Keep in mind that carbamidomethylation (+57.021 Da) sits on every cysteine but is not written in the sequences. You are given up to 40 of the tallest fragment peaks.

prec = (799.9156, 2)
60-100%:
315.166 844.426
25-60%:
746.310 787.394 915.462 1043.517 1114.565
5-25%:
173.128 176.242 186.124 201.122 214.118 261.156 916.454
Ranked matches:
- SLNLQQQQQQQQK (90%)
Elemental formula: C65H111N23O24
Error: -0.4 ppm
Share of listed intensity explained: 49%
Fragment ions:
y6: 787.394
y7: 915.462
y8: 1043.517
b2: 201.122
b3: 315.166
a2: 173.128

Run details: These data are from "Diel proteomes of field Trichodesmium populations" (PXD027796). Recorded for this sample: organism: Trichodesmium; material: colonies of mixed morphology; setting: open ocean surface, subtropical Atlantic; extract: SDS protein extract, tryptic digest. Protease used: trypsin. Instrument for these spectra: Q Exactive HF.